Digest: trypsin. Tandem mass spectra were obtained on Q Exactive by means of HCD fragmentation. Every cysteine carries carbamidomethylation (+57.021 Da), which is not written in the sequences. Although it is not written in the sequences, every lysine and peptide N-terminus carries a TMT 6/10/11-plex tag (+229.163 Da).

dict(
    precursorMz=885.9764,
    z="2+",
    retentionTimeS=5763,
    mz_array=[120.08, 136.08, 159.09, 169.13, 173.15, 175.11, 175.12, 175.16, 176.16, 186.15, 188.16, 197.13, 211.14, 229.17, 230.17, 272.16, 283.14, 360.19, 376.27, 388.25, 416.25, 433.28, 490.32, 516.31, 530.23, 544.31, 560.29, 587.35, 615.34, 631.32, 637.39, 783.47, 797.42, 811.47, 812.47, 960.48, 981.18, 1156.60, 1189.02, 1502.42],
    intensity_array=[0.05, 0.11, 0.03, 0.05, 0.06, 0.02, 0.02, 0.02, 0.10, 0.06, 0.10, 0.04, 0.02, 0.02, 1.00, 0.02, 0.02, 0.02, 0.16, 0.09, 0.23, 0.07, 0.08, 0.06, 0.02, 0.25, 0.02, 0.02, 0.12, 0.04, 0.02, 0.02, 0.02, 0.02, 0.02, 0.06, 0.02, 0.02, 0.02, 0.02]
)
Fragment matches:
imm(F): 120.08
imm(Y): 136.08
imm(W): 159.09
int(PV-CO): 169.13
int(PV): 197.13
whole tag: 230.17
int(PVY): 360.19
y1+: 376.27
a1+: 388.25
b1+: 416.25
y2+: 490.32
a2+: 516.31
b2+: 544.31
a3+: 587.35
b3+: 615.34
y3+: 637.39
a5+: 783.47
y4+: 797.42
b5+: 811.47
y5+: 960.48
y7+: 1156.60
Call: WQAPVYCFNK (prob. 99%)
Elemental formula: C78[13C]8H125N17[15N]2O19S
Monoisotopic mass: 1769.9329 Da
Mass error: +3.0 ppm
Matched intensity: 79%
Neutral mass: 1769.938 Da